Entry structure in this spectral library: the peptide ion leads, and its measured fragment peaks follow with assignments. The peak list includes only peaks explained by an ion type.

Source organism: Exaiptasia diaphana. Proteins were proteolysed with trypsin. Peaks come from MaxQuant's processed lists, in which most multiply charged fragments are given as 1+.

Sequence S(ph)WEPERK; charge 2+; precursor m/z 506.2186
[
844.423=78 y6
658.352=217 y5
529.309=999 y4
422.716=91 y6²⁺
354.085=75 b2
256.108=137 b2-H3PO4
]
Chance of being right: 98%

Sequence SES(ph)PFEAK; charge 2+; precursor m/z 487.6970
[
789.380=88 y7-H3PO4
660.338=598 y6-H3PO4
591.316=838 y5
494.264=415 y4
445.210=132 PFEA internal
374.172=397 PFE internal
348.157=40 FEA internal
347.194=351 y3
330.672=163 y6-H3PO4²⁺
329.183=629 y3-H2O
296.162=187 y5²⁺
286.105=130 b3-H3PO4
218.151=785 y2
217.083=384 b2
201.125=316 y2-NH3
200.140=136 y2-H2O
199.072=327 b2-H2O
189.088=847 a2
147.113=427 y1
130.087=383 y1-NH3
129.103=999 y1-H2O
120.082=168 immonium F
]
Chance of being right: 99%

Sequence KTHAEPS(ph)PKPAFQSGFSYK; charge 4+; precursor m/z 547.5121
[
1499.703=100 b13
1371.645=514 b12
1343.651=332 a12
1273.673=198 b12-H3PO4
1126.605=183 b11-H3PO4
799.360=241 y7-NH3
733.364=65 b7-H3PO4
701.373=43 b13-H3PO4²⁺
688.330=999 y6
612.793=142 b11²⁺
604.287=48 b11-NH3²⁺
601.299=368 y5
567.292=249 b5
544.277=150 y4
438.245=45 b4
399.693=55 y7-H2O²⁺
397.209=166 y3
367.185=121 b7-H3PO4²⁺
284.149=51 b5²⁺
227.103=360 EP internal
213.123=32 b2-NH3
199.107=47 y3²⁺
169.097=39 PA internal
147.113=53 y1
147.076=39 y2-NH3²⁺
136.076=30 immonium Y
130.086=26 y1-NH3
129.102=128 y1-H2O
120.081=360 immonium F
102.055=23 immonium E
101.071=75 immonium Q
]
Chance of being right: 99%

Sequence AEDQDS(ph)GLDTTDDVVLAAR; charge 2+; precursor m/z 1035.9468
[
1529.726=200 y15-H3PO4
1345.696=181 y13
1175.590=999 y11
1060.559=619 y10
959.520=257 y9
529.342=268 y5
430.274=280 y4
317.193=448 y3
246.156=216 y2
175.118=155 y1
]
Chance of being right: 99%